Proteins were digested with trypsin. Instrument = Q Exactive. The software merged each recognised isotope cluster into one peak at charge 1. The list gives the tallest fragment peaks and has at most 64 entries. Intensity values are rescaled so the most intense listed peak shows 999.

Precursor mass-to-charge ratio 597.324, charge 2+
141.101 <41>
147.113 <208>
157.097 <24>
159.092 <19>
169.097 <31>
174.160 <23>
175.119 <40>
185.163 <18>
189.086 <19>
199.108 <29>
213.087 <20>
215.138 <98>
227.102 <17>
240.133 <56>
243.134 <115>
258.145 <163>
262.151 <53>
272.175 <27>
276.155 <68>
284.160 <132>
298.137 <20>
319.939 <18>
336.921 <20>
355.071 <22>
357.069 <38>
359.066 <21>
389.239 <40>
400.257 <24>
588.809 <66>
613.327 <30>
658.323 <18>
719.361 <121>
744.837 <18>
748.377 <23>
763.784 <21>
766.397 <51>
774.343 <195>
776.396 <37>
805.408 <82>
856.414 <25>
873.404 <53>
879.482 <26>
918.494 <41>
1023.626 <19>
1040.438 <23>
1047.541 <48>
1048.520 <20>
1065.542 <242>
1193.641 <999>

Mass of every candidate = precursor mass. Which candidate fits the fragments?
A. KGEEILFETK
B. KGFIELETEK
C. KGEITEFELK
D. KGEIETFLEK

Final answer: D, KGEIETFLEK.

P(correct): 0.99
What each peak is:
m/z 1193.641: p
m/z 1065.542: y9
m/z 147.113: y1
m/z 258.145: y2-18
m/z 805.408: b7
m/z 276.155: y2
m/z 588.809: p-17(2+)
m/z 766.397: y6
m/z 1047.541: b9
m/z 918.494: b8
m/z 389.239: y3
m/z 169.097: b2-17
m/z 879.482: y7
m/z 298.137: b3-17
m/z 1048.520: y9-17